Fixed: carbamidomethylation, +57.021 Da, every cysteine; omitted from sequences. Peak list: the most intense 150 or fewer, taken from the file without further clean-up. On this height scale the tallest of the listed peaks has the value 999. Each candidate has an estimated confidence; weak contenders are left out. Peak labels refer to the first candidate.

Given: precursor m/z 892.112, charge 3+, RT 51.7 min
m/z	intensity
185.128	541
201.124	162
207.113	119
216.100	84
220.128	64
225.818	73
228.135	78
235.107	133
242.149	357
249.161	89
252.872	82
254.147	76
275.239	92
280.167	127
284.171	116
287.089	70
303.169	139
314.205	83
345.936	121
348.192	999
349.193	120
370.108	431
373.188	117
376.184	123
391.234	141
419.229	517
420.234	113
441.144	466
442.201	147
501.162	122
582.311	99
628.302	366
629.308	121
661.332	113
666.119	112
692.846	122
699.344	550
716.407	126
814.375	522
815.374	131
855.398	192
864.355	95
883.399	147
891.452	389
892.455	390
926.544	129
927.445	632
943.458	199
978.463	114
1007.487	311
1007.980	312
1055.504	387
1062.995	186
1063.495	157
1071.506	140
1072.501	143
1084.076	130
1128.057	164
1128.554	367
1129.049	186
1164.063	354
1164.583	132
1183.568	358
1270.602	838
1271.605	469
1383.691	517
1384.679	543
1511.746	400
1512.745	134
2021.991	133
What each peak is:
mz,ion
348.19,b3
1270.60,y11
927.45,y8
699.34,y6
185.13,b2
814.38,y7
419.23,b4
1383.69,y12
1271.61,y11 M+1
1511.75,y13
1055.50,y9
1128.55,y19^2 M+1
628.30,y5
1183.57,y10
242.15,internal LQ
1007.98,y17^2 M+1
1007.49,y17^2
1063.00,y18-17^2
1129.05,y19^2 M+2
1128.06,y19^2
201.12,internal LS
1063.50,y18-17^2 M+1
391.23,a4
1071.51,y18^2
1512.75,y13 M+1
235.11,internal YA
815.37,y7 M+1
629.31,y5 M+1
349.19,b3 M+1
207.11,internal YA-28
373.19,internal MLQ
284.17,y2
420.23,b4 M+1
216.10,internal SQ
Best match: ALYALQEEMLQLSQQLDASEQHK picked at isotope +1
Certainty: probable, 90%
Not ruled out: none in contention
PTMs: none
Calculated monoisotopic mass: 2672.3116 Da
Intensity explained: 64%
Bonds covered: 15 of 22
From protein: mRNA export factor GLE1 (GLE1, Q53GS7)
Species: Homo sapiens
Order taken from the database: A1-L2, E7-L10, S19-Q21, H22-K23

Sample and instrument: Origin (species): Homo sapiens. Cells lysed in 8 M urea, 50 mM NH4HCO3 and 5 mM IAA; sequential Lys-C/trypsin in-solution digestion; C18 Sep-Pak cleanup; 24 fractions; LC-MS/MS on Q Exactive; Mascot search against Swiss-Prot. Fragment ions were generated by HCD.